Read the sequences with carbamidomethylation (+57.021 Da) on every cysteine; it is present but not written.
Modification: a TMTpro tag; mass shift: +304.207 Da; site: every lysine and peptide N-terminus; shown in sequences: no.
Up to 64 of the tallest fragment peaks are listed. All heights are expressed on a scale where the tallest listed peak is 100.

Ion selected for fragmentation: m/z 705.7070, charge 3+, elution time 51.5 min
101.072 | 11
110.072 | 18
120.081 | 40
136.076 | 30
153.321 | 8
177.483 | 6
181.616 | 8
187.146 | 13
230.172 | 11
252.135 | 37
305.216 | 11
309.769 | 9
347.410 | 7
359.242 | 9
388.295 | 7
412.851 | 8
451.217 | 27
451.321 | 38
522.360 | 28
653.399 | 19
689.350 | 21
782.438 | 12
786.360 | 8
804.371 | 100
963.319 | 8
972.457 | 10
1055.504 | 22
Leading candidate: GPDDDPATLFEMAK, probability 0.99
Molecular formula: C81[13C]14H149N17[15N]4O30S; Calculated monoisotopic mass: 2114.0851 Da; Mass error: +6.6 ppm; Bonds covered: 7 of 13; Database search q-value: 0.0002; Observed mass: 2114.099 Da; Order not shown by the fragments: G1-D4, P6-A7, T8-F10
What each peak is: y1 at 451.321; y2 at 522.360; y3 at 653.399; y4 at 782.438; b4 at 689.350; b5 at 804.371; b7 at 972.457; b5-H2O at 786.360; b8-H2O at 1055.504; F immonium at 120.081; intact tag at 305.216

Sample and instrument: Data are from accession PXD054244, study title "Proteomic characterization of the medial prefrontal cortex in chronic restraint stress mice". The sample is from Mus musculus. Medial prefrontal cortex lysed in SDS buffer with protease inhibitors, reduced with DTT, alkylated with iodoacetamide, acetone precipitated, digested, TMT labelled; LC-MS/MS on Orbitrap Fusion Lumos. Conditions of this sample: material: medial prefrontal cortex. Digestion: trypsin. Source instrument: Orbitrap Fusion Lumos.